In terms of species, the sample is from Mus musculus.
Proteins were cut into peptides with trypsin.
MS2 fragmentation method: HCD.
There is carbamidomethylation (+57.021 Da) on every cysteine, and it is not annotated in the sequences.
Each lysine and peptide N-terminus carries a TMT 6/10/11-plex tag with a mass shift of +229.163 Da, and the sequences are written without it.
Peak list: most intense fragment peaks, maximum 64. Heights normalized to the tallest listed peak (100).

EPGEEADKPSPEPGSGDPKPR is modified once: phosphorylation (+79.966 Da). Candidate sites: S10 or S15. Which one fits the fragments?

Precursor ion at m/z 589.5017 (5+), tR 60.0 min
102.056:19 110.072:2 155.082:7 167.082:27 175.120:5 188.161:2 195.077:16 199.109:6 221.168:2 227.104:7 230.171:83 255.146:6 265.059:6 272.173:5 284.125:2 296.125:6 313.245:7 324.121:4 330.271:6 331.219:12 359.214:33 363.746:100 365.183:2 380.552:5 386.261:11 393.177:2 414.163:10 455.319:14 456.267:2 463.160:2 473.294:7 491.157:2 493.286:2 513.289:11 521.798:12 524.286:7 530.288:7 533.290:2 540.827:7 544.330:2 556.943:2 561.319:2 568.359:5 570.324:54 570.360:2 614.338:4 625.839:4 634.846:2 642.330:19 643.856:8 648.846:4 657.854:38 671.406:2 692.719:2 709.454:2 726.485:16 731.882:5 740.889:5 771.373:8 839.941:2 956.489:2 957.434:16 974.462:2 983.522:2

Compatible with y_9+++ at 380.552, y_8++ at 521.798 and y_9++ at 570.324: S10. Not compatible: S15. Modification site S10, peptide EPGEEADKPS(ph)PEPGSGDPKPR.

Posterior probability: 99%
Peak assignments:
363.746	y_4++
230.171	tag ion
570.324	y_9++
657.854	b_8++
359.214	b_1
102.056	imm(E)
642.330	b_4
726.485	y_4
957.434	b_7
455.319	int KP
331.219	a_1
521.798	y_8++
513.289	b_3
414.163	int PGSGD
771.373	b_5
473.294	int DK
227.104	int PE
155.082	int PG
265.059	int PS(ph)
255.146	y_2-NH3
199.109	int PE-CO
175.120	y_1
272.173	y_2
740.889	b_10-H3PO4++
380.552	y_9+++
614.338	a_4
625.839	y_10-H2O++
648.846	b_8-H2O++
561.319	y_9-H2O++
493.286	y_7++
456.267	b_2
544.330	int ADK
491.157	int PS(ph)PE
709.454	y_4-NH3
284.125	int PGE
634.846	y_10++